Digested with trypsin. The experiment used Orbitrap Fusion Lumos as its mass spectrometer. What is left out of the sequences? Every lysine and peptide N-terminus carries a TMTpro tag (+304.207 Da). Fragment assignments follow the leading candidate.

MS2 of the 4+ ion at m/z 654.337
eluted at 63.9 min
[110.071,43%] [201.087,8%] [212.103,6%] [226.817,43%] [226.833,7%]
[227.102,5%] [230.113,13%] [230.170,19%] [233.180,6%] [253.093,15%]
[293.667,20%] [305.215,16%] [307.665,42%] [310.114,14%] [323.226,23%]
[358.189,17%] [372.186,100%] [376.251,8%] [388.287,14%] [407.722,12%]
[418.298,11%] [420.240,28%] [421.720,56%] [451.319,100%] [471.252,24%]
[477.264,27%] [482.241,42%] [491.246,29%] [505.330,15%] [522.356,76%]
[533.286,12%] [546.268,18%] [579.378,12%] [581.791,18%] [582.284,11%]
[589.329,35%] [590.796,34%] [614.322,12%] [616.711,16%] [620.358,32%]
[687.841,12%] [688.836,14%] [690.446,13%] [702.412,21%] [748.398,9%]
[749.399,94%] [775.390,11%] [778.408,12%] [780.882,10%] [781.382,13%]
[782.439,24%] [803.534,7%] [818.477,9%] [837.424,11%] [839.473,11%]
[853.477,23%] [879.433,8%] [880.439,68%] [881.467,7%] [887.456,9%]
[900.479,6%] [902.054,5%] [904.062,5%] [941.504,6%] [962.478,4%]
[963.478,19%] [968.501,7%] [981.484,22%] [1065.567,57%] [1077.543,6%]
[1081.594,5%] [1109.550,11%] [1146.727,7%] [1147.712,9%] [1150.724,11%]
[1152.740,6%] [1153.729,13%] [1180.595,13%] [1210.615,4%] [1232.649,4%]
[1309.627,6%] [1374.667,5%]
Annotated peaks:
y5	589.329
y6 +I	702.412
y7 +H	839.473
y9 +PE	1065.567
y9(2+)	533.286
y10 +D	1180.595
y10(2+)	590.796
y12 +GH	1374.667
y12(2+)	687.841
y13(2+) +W	780.882
y14(2+) +L	837.424
b1 +N(deam)	420.240
b2 +G	477.264
b3 +H	614.322
b3(2+)	307.665
b4(2+) +E	372.186
b5(2+) +V	421.720
b6 +V	941.504
b6(2+)	471.252
b11(2+)	775.390
y10-H2O(2+)	581.791
y10-NH3(2+)	582.284
b13-H2O(2+)	879.433
int(GHD)	310.114
imm H	110.071
tag ion	305.215
y13(2+) isotope	781.382
Peptide candidates: {"N(deam)GHEVVLWGHDPEHIATLER": "high, 98%"}
Chemical formula: C110[13C]7H177N31[15N]2O35; Residues the ladder does not order: G9-H10, P12-E13, A16-R20